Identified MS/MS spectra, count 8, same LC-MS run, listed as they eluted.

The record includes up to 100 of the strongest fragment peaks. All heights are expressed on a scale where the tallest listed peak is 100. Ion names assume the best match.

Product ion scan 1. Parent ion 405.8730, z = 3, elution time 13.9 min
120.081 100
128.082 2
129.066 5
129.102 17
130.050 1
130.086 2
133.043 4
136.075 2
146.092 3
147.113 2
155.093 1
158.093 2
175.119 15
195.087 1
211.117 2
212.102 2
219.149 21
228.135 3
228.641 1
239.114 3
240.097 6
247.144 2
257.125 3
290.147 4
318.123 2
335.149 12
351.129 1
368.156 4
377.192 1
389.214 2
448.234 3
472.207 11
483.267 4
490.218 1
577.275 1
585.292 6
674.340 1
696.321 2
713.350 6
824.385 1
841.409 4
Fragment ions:
175.12: y(1) +R
335.15: y(2) +C(cam)
472.21: y(3) +H
585.29: y(4) +L
713.35: y(5) +Q
841.41: y(6) +Q
247.14: b(2) +FV
158.09: y(1)-NH3
318.12: y(2)-NH3
696.32: y(5)-NH3
824.39: y(6)-NH3
219.15: a(2)
228.14: internal VQ
257.13: internal QQ
120.08: imm(F)
133.04: imm(C(cam))
First choice: FVQQQLHC(cam)R - 99%
Bond coverage: 7 of 8 | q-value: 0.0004

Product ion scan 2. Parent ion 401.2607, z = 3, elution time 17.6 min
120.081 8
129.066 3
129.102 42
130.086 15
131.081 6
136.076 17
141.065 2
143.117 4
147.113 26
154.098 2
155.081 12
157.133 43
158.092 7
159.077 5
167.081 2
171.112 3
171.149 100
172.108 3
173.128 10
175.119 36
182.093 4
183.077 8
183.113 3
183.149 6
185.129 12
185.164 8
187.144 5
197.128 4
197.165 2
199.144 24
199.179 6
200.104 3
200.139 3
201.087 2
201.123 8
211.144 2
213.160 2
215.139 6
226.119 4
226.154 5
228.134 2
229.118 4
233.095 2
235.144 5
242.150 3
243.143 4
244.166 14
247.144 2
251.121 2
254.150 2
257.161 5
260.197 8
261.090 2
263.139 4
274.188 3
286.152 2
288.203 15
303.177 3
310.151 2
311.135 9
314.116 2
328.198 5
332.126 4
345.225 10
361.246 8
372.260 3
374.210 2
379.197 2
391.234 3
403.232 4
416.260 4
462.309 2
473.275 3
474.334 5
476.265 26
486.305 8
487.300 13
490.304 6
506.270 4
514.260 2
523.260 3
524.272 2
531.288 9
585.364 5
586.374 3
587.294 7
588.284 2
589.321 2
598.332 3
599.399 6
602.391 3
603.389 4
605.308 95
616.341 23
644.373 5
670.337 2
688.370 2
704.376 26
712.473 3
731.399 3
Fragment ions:
147.11: y(1) +K
244.17: y(2) +P
372.26: y(3) +K
486.31: y(4) +N
599.40: y(5) +L
712.47: y(6) +L
391.23: b(3) +KVY
490.30: b(4) +V
603.39: b(5) +L
129.10: y(1)-H2O
130.09: y(1)-NH3
226.15: y(2)-H2O
235.14: y(4)-NH3^2
211.14: b(2)-NH3
374.21: b(3)-NH3
473.28: b(4)-NH3
462.31: a(4)
136.08: imm(Y)
First choice: KVYVLLNKPK - 90%
Bond coverage: 7 of 9 | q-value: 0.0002

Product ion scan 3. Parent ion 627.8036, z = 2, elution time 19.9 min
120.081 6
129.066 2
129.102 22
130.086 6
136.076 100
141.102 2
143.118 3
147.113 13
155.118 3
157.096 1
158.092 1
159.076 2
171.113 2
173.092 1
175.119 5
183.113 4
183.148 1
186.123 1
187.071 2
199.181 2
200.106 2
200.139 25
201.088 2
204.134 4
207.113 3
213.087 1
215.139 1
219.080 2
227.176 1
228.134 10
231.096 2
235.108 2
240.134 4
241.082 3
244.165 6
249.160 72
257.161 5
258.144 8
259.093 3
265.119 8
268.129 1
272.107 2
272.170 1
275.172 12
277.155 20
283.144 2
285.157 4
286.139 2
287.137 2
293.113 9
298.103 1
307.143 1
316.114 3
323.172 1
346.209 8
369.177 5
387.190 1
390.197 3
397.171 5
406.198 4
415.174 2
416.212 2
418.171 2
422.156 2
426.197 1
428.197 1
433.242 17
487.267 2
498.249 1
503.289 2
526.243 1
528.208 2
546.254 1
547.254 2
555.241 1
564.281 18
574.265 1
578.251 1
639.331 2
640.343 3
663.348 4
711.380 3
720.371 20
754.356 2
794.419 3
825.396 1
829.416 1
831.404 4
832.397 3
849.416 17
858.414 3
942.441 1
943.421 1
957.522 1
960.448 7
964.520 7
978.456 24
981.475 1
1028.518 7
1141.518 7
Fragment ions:
147.11: y(1) +K
275.17: y(2) +Q
346.21: y(3) +A
433.24: y(4) +S
564.28: y(5) +M
663.35: y(6) +V
720.37: y(7) +G
849.42: y(8) +E
978.46: y(9) +E
1141.52: y(10) +Y
277.16: b(2) +LY
406.20: b(3) +E
129.10: y(1)-H2O
130.09: y(1)-NH3
257.16: y(2)-H2O
258.14: y(2)-NH3
416.21: y(4)-NH3
547.25: y(5)-NH3
323.17: y(6)-H2O^2
831.40: y(8)-H2O
960.45: y(9)-H2O
249.16: a(2)
157.10: internal GV
159.08: internal SA
187.07: internal EG
219.08: internal MS
231.10: internal EE-CO
241.08: internal EE-H2O
259.09: internal EE
265.12: internal YE-CO
268.13: internal EGV-H2O
286.14: internal EGV
287.14: internal SAQ
293.11: internal YE
298.10: internal EEG-H2O
316.11: internal EEG
422.16: internal YEE
136.08: imm(Y)
First choice: LYEEGVMSAQK - 99%
Bond coverage: 10 of 10 | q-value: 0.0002

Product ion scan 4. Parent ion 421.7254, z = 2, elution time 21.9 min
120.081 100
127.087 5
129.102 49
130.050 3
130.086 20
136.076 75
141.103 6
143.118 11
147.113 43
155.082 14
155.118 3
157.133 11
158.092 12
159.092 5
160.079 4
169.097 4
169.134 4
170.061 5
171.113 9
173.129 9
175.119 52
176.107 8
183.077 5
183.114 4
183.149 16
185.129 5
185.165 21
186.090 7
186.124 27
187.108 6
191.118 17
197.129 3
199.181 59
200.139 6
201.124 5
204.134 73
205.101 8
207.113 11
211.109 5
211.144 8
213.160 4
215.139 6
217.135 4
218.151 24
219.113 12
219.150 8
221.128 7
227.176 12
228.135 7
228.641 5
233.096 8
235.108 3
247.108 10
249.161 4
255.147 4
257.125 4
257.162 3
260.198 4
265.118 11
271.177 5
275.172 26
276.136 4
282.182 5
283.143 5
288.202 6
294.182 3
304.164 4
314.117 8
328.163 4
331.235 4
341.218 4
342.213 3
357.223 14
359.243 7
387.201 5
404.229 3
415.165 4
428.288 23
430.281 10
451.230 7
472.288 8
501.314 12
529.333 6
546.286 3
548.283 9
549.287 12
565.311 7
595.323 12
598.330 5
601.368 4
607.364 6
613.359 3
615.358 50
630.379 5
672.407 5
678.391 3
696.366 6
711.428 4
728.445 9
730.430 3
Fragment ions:
147.11: y(1) +K
218.15: y(2) +A
331.24: y(3) +I
428.29: y(4) +P
529.33: y(5) +T
183.08: b(2) +(pyro)-QA
314.12: b(3) +M
415.17: b(4) +T
129.10: y(1)-H2O
130.09: y(1)-NH3
200.14: y(2)-H2O
201.12: y(2)-NH3
155.08: a(2)
First choice: (pyro)-QAMTPIAK - 90%
Bond coverage: 6 of 7 | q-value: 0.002
Likely co-fragmented peptide: LLNAAAIR, 2+, precursor 421.27. Ions: y(1) 175.12, b(2) 227.18, y(2) 288.20, b(3) 341.22, y(3) 359.24, y(4) 430.28, y(5) 501.31, y(6) 615.36, y(7) 728.45

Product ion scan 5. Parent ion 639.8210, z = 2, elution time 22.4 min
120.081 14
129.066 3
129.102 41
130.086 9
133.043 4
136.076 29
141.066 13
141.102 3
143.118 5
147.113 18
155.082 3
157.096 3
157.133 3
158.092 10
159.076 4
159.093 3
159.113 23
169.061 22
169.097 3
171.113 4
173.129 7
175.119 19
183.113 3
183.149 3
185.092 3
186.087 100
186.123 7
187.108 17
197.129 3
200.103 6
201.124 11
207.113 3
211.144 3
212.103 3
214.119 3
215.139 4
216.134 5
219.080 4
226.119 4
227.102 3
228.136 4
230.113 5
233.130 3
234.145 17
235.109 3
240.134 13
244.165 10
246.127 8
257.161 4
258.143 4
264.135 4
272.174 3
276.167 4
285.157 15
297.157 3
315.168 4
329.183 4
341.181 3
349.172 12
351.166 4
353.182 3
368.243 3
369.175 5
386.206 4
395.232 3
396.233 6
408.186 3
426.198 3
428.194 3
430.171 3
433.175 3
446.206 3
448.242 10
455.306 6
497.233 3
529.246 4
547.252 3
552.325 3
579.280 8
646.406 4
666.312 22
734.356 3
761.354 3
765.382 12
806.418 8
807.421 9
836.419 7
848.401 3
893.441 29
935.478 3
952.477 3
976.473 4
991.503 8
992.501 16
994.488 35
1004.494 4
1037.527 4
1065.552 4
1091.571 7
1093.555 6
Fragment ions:
147.11: y(1) +K
234.15: y(2) +S
349.17: y(3) +D
448.24: y(4) +V
579.28: y(5) +M
666.31: y(6) +S
765.38: y(7) +V
836.42: y(8) +A
893.44: y(9) +G
994.49: y(10) +T
1093.56: y(11) +V
186.09: b(2) +AN
285.16: b(3) +V
386.21: b(4) +T
129.10: y(1)-H2O
130.09: y(1)-NH3
216.13: y(2)-H2O
976.47: y(10)-H2O
169.06: b(2)-NH3
369.18: b(4)-NH3
426.20: b(5)-NH3
497.23: b(6)-NH3
158.09: a(2)
257.16: a(3)
129.07: internal GA
141.07: internal TG-H2O
143.12: internal AV-CO
159.08: internal TG
159.11: internal VS-CO
169.10: internal VS-H2O
171.11: internal AV
173.13: internal VT-CO
183.11: internal VT-H2O
186.12: internal NV-CO
187.11: internal VS
201.12: internal VT
212.10: internal TGA-H2O
214.12: internal NV
219.08: internal SM
228.14: internal GAV
230.11: internal TGA
240.13: internal VTG-H2O
258.14: internal VTG
297.16: internal NVT-H2O
315.17: internal NVT
329.18: internal VTGA
433.18: internal SMVD
First choice: ANVTGAVSMVDSK - 99%
Bond coverage: 11 of 12 | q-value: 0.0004

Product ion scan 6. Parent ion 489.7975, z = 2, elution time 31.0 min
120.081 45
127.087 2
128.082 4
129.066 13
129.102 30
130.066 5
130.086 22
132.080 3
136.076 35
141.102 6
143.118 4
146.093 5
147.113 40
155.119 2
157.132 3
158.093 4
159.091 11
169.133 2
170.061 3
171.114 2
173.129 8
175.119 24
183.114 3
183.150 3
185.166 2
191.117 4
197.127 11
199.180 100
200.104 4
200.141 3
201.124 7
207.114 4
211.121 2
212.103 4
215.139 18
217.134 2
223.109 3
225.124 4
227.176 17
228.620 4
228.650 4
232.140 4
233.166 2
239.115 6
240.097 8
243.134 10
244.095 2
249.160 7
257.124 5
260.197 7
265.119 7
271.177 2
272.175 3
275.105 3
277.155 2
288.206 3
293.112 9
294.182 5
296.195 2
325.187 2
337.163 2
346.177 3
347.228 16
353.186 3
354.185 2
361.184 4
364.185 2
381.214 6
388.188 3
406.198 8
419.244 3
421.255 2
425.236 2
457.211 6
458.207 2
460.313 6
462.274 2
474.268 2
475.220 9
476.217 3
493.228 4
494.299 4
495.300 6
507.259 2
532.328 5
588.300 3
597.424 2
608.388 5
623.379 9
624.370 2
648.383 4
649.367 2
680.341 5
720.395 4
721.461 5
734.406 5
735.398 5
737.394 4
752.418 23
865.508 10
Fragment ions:
147.11: y(1) +K
260.20: y(2) +I
347.23: y(3) +S
460.31: y(4) +L
623.38: y(5) +Y
752.42: y(6) +E
865.51: y(7) +I
227.18: b(2) +II
129.10: y(1)-H2O
130.09: y(1)-NH3
734.41: y(6)-H2O
735.40: y(6)-NH3
199.18: a(2)
346.18: internal YLS-H2O
364.19: internal YLS
388.19: internal IEY-H2O
406.20: internal IEY
493.23: internal EYLS
136.08: imm(Y)
First choice: IIEYLSIK - 99%
Bond coverage: 7 of 7 | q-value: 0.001

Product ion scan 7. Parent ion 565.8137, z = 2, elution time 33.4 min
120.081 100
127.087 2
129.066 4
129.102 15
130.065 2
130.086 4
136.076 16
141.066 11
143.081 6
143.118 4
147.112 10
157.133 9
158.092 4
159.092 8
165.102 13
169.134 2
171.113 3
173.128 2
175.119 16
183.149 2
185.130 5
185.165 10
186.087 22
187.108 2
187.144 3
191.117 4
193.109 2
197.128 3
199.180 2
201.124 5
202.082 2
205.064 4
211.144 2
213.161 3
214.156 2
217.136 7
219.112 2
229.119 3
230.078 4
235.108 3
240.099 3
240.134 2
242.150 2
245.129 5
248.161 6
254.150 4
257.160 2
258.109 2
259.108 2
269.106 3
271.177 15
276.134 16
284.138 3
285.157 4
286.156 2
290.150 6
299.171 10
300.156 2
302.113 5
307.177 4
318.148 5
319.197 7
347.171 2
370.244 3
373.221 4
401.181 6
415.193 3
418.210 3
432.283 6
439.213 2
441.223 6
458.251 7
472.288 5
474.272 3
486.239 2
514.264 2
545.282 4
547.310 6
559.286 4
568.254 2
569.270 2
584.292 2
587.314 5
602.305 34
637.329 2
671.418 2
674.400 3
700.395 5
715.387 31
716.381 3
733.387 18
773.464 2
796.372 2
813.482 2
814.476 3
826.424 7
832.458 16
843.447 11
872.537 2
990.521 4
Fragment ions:
175.12: y(1) +R
472.29: y(4) +ISP
587.31: y(5) +D
700.40: y(6) +L
813.48: y(7) +I
205.06: b(2) +M(ox)G
318.15: b(3) +L
158.09: y(1)-NH3
285.16: y(5)-H2O^2
141.07: b(2)-CH4SO
254.15: b(3)-CH4SO
290.15: a(3)
First choice: M(ox)GLILDISPR - 90%
Bond coverage: 6 of 9 | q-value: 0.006
Likely co-fragmented peptide: AAFQLGSPWR, 2+, precursor 566.80. Ions: b(2) 143.08, b(4) 418.21, y(3) 458.25, y(4) 545.28, y(5) 602.31, y(6) 715.39, y(7) 843.45, y(8) 990.52

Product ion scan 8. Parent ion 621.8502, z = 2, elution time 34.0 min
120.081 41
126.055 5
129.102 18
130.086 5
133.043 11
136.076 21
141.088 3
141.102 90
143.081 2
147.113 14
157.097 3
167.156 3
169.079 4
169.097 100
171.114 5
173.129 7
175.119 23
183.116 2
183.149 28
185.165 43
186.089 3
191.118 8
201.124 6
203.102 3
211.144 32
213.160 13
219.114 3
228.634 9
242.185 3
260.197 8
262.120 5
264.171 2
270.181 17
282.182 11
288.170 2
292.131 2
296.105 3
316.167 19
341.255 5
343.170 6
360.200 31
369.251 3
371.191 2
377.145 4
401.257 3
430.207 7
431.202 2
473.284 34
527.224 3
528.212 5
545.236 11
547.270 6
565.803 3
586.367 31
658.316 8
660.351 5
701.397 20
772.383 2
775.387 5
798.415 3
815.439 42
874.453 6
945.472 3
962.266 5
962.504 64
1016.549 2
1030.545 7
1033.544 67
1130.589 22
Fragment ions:
147.11: y(1) +K
260.20: y(2) +I
547.27: y(5) +GDD
660.35: y(6) +I
775.39: y(7) +D
874.45: y(8) +V
1030.55: y(10) +GV
213.16: b(2) +VL
270.18: b(3) +G
369.25: b(4) +V
129.10: y(1)-H2O
130.09: y(1)-NH3
185.17: a(2)
242.19: a(3)
341.26: a(4)
First choice: VLGVVDIGDDIK - 90%
Bond coverage: 8 of 11 | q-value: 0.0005

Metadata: The peptides come from proteins digested with trypsin. How were the spectra acquired? On Q Exactive HF, using HCD.